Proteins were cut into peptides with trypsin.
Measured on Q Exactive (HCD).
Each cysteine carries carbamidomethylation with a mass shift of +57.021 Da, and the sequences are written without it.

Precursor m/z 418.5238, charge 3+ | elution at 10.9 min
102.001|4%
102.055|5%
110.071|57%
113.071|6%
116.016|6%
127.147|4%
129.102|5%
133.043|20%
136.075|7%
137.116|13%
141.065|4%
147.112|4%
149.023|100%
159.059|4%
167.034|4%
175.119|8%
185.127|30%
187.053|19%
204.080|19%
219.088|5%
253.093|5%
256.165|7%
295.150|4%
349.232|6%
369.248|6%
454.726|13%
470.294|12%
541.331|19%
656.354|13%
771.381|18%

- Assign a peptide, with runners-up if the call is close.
  CAGGHDDATLAR[Label:13C(6)15N(4)]
Est. probability: 0.99

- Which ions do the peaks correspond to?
  Imm-H at 110.071; a1 at 133.043; y1 at 185.127; a2 at 204.080; internal-HD at 253.093; y2 at 256.165; y3 at 369.248; y8^2+ at 454.726; y4 at 470.294; y5 at 541.331; y6 at 656.354; y7 at 771.381